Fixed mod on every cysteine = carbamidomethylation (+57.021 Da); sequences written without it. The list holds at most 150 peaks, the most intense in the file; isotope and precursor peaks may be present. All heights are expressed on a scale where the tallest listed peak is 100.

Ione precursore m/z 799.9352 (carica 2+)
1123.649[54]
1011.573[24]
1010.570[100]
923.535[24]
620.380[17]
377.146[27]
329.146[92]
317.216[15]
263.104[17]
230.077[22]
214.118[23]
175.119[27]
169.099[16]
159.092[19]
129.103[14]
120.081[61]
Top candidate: VNDFLSGVFFGVGIK, probability 0.99
Chemical formula: C77H115N17O20
Calculated monoisotopic mass: 1597.8504 Da
Precursor error: +3.4 ppm
Intensity explained: 89%
Bond coverage: 7 of 14
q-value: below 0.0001
Organism: Paracoccus denitrificans
Order not shown by the fragments: V1-N2, G7-F9, F10-V12, G13-K15
Interpreted peaks:
mz,ion
120.081,imm. F
129.103,y1-H2O
214.118,b2
230.077,int ND
263.104,int DF
317.216,y3
329.146,b3
377.146,int NDF
620.380,y6
923.535,y9
1010.570,y10
1011.573,y10 iso1
1123.649,y11

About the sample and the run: Organism: Paracoccus denitrificans PD1222. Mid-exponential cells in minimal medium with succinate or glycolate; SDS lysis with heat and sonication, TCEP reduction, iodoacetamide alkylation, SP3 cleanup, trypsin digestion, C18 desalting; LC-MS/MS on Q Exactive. Sample conditions: strain: PD1222; material: cells; time: mid-exponential phase; extract: SDS lysate, tryptic peptides (SP3). The proteins were cleaved with trypsin. The peptides were measured on Q Exactive.